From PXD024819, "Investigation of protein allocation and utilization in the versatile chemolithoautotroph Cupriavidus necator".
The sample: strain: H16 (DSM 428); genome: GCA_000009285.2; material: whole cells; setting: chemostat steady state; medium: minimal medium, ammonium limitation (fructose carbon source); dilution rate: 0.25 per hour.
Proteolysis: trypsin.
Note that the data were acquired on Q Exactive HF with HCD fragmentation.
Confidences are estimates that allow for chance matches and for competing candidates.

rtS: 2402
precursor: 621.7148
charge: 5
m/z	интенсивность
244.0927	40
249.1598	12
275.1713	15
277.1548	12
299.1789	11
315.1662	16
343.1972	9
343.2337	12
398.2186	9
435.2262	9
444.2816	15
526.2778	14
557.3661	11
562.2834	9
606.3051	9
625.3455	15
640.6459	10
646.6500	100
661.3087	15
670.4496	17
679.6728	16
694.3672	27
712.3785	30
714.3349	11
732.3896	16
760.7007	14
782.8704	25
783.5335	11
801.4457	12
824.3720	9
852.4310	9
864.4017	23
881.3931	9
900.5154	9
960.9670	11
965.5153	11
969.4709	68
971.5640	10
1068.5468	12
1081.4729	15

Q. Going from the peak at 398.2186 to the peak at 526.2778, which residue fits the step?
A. The step is 128.0592; glutamine (Q) has residue mass 128.0586 and matches it.

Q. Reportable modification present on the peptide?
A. No, there is none to report.

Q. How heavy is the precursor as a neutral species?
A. The m/z less the proton mass (1.00728), all multiplied by 5, is 3103.538 Da.

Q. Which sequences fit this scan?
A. IFHQVSLGADVPLYHTDVQDHGLSAEAGK - 0.99

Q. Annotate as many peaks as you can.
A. 646.65 y18(3+), 969.47 y18(2+), 244.09 internal QD, 712.38 b6, 694.37 b6-H2O, 782.87 y15(2+), 864.40 y16(2+), 679.67 y19(3+), 315.17 internal QVS, 732.39 y8, 275.17 y3, 625.35 b5, 526.28 b4, 760.70 y22(3+), 277.15 internal LY, 1068.55 b10, 249.16 internal LY-CO, 714.33 y14(2+), 398.22 b3, 435.23 y9(2+), 562.28 y6, 606.31 y12(2+)

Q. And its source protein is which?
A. Glutamate synthase [NADPH] large chain (gltB1, Q0K672), residues 1276 to 1304.

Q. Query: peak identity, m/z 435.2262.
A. The identity of the m/z 435.2262 peak is y9(2+): the last 9 residues (HGLSAEAGK), charge 2+.